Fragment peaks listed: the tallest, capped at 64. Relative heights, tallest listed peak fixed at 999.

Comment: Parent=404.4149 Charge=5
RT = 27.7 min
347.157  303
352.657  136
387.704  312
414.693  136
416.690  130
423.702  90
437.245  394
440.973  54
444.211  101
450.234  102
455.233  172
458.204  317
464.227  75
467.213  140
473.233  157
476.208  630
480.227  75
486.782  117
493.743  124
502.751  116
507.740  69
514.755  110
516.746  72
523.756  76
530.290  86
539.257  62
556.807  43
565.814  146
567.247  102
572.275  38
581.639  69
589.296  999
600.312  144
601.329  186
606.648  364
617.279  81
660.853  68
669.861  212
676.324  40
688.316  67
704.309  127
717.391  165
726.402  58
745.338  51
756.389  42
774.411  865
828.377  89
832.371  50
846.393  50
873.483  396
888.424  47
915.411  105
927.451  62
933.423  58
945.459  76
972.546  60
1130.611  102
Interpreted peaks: 476.208 [y4], 589.296 [y5 +L], 717.391 [y6 +K], 774.411 [y7 +G], 387.704 [y7++], 873.483 [y8 +V], 437.245 [y8++], 972.546 [y9 +V], 486.782 [y9++], 1130.611 [y11 +GT], 565.814 [y11++], 601.329 [y12++ +A], 669.861 [y13++ +H], 726.402 [y14++ +I], 530.290 [y15+++ +H], 606.648 [y18+++ +GGD], 567.247 [b6], 888.424 [b9 +IHA], 945.459 [b10 +G], 473.233 [b10++], 523.756 [b11++ +T], 458.204 [y4-H2O], 572.275 [y5-NH3], 756.389 [y7-H2O], 556.807 [y11-H2O++], 660.853 [y13-H2O++], 927.451 [b10-H2O], 464.227 [b10-H2O++], 514.755 [b11-H2O++], 539.257 [a6]
Peptide candidates:
1. LSGGDHIHAGTVVGKLEGDR (0.99)
Formula: C85H140N28O29 | Calculated mass: 2017.0341 Da | Protein: Ribulose bisphosphate carboxylase large chain (rbcL, O03042) | Position in protein: 320-339 | Measured neutral mass: 2017.038 Da | Order not shown by the fragments: L1-S2, G3-D5, E17-R20

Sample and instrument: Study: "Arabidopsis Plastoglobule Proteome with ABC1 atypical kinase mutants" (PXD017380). This one is from Arabidopsis thaliana. Conditions of this sample: strain: Col-0; time: 2.5 weeks growth; medium: soil, 16 hour photoperiod. Digestion of the proteins employed trypsin. MS used: Q Exactive.